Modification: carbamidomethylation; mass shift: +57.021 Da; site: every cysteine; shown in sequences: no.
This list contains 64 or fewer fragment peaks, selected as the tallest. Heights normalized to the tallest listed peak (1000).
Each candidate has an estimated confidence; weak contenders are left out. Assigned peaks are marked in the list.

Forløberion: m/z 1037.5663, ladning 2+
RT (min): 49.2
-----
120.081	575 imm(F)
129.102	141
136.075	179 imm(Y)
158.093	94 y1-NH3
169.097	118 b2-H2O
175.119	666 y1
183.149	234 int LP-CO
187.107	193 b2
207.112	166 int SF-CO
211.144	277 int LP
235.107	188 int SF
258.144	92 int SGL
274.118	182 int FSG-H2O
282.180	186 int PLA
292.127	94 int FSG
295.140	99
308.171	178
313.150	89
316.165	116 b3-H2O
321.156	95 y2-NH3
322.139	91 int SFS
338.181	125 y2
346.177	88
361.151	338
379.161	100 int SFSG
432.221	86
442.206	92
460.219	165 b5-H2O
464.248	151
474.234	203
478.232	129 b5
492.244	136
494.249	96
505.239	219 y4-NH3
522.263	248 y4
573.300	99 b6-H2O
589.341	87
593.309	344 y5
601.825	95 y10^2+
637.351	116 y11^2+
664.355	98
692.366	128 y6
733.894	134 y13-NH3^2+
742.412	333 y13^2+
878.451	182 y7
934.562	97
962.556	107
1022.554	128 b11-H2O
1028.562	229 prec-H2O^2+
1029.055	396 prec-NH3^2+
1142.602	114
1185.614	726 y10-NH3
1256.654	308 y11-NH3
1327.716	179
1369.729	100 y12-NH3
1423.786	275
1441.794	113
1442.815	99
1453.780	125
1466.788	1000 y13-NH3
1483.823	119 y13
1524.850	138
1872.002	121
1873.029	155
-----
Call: VSFSGLPLAPARWVAPSYR
Probability correct: 99%
Mods: none; Elemental formula: C98H148N26O24; Precursor mass error: +1.0 ppm; Cleavages seen: 11 of 18; Measured neutral mass: 2073.118 Da; Order not shown by the fragments: V1-S2, F3-G5, P7-L8, P10-R12, P16-S17

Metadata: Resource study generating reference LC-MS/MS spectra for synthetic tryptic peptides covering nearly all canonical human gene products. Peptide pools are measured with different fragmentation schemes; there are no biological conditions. Conditions of this sample: run type: standard. How were the ions fragmented? By HCD. The sample consists of synthetic peptides.